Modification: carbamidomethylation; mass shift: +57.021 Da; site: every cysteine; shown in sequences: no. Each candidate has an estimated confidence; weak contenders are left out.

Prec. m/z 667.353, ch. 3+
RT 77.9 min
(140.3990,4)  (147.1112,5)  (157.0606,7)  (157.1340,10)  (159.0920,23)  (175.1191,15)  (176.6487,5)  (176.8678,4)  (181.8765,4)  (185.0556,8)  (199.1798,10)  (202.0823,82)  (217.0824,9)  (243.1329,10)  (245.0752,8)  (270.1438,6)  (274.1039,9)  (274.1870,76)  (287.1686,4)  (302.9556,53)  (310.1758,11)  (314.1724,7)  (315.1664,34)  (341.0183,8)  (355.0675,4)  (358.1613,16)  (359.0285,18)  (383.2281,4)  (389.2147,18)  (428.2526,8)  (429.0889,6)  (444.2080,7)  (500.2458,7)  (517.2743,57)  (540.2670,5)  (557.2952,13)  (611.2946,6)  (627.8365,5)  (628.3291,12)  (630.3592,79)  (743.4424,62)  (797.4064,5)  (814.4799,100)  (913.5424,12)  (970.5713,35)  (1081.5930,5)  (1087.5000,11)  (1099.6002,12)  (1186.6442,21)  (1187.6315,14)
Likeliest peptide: SNILEAWSEGVALLQDVR
Estimated confidence: firm, 99%
PTMs: none | Molecular formula: C88H142N24O29 | Theoretical neutral mass: 1999.0375 Da | Share of listed intensity explained: 78% | Bonds covered: 16 of 17 | From protein: Spindlin interactor and repressor of chromatin-binding protein (SPINDOC, Q9BUA3) | Observed mass: 1999.037 Da | Order not shown by the fragments: S1-N2
Fragment annotation:
(140.3990,4)[unassigned]  (147.1112,5)[unassigned]  (157.0606,7)[unassigned]  (157.1340,10)[unassigned]  (159.0920,23)[immonium W]  (175.1191,15)[y1]  (176.6487,5)[unassigned]  (176.8678,4)[unassigned]  (181.8765,4)[unassigned]  (185.0556,8)[b2-NH3]  (199.1798,10)[unassigned]  (202.0823,82)[b2]  (217.0824,9)[internal SE]  (243.1329,10)[internal LE]  (245.0752,8)[unassigned]  (270.1438,6)[unassigned]  (274.1039,9)[internal SEG]  (274.1870,76)[y2]  (287.1686,4)[a3]  (302.9556,53)[unassigned]  (310.1758,11)[unassigned]  (314.1724,7)[internal LEA]  (315.1664,34)[b3]  (341.0183,8)[unassigned]  (355.0675,4)[unassigned]  (358.1613,16)[unassigned]  (359.0285,18)[unassigned]  (383.2281,4)[unassigned]  (389.2147,18)[y3]  (428.2526,8)[b4]  (429.0889,6)[unassigned]  (444.2080,7)[unassigned]  (500.2458,7)[y4-NH3]  (517.2743,57)[y4]  (540.2670,5)[b5-NH3]  (557.2952,13)[b5]  (611.2946,6)[b6-NH3]  (627.8365,5)[unassigned]  (628.3291,12)[b6]  (630.3592,79)[y5]  (743.4424,62)[y6]  (797.4064,5)[unassigned]  (814.4799,100)[y7]  (913.5424,12)[y8]  (970.5713,35)[y9]  (1081.5930,5)[y10-H2O]  (1087.5000,11)[b10]  (1099.6002,12)[y10]  (1186.6442,21)[y11]  (1187.6315,14)[unassigned]

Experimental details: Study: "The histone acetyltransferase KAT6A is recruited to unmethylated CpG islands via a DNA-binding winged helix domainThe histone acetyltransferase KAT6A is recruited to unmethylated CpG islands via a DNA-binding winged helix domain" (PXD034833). Species of origin: Homo sapiens. Conditions of this sample: strain: HEK293; material: cells; extract: FLAG immunoprecipitation. Proteins were digested with trypsin. Spectra from Q Exactive HF, fragmentation method HCD.